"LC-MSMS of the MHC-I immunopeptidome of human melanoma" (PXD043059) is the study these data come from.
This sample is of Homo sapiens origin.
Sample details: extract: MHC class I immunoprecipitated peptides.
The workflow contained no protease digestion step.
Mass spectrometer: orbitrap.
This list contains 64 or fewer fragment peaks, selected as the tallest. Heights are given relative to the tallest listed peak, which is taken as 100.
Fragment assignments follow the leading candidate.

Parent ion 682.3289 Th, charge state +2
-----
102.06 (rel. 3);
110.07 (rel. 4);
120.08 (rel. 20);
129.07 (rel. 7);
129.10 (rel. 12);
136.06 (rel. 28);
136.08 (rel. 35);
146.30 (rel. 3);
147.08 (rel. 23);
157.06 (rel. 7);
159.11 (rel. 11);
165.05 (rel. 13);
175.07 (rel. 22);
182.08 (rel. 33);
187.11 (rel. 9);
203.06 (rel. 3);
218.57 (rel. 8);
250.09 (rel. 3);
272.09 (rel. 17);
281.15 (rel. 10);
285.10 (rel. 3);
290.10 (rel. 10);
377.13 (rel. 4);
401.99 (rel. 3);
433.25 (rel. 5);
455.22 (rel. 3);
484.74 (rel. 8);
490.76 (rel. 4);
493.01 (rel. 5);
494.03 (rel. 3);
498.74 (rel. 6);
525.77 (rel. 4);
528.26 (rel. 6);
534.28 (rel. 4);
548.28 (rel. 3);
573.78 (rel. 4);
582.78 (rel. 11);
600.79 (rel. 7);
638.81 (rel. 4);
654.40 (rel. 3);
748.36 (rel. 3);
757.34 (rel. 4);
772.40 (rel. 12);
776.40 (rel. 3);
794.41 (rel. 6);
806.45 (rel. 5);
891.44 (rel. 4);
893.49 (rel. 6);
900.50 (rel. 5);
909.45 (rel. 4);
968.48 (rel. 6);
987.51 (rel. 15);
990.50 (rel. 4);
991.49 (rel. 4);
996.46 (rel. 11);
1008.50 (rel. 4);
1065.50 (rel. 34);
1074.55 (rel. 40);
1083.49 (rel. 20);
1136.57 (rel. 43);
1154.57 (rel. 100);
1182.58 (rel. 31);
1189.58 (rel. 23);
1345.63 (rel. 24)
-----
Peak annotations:
182.08	y1
281.15	y2
772.40	y6
900.50	y7
987.51	y8
1074.55	y9
1189.58	y10
638.81	y11++
175.07	b2
290.10	b3
377.13	b4
748.36	b7
996.46	b9
498.74	b9++
1083.49	b10
1182.58	b11
157.06	b2-H2O
272.09	b3-H2O
1065.50	b10-H2O
582.78	b11-H2O++
147.08	a2
968.48	a9
159.11	int. SV-CO
187.11	int. SV
203.06	int. SD
120.08	imm F
136.08	imm Y
Putative IDs:
1. SSDSSKRTFSVY [0.99]
Elemental formula: C58H90N16O22
Calculated monoisotopic mass: 1362.6416 Da
Bonds covered: 10 of 11
Observed mass: 1362.643 Da